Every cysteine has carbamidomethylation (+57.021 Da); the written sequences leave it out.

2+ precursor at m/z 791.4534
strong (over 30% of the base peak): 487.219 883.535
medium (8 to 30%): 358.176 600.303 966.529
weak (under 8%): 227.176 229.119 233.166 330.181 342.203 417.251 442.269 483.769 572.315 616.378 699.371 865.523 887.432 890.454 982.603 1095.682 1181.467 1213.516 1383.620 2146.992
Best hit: (pyro)-QFVELVPGIIQTVR, 90%
Formula: C74H120N18O20
Monoisotopic mass: 1580.8926 Da
Error: -0.2 ppm
Intensity explained: 92%
Cleavages seen: 5 of 13
Taxon: Nematostella vectensis
Residues whose order the peaks leave open: Q1-V3, P7-I9, I10-R14
Peak assignments:
883.535  y8
487.219  b4
600.303  b5
966.529  b9
358.176  b3
982.603  y9
229.119  int. VE
442.269  y8++
342.203  int. VEL
699.371  b6
330.181  a3
227.176  int. II
616.378  y5
1095.682  y10
865.523  y8-H2O

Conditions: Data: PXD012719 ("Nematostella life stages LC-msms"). The sample derives from Nematostella vectensis. Protein cleavage by trypsin. Instrument = Q Exactive. The peak lists were processed by MaxQuant, which moves fragments of known charge to their 1+ m/z.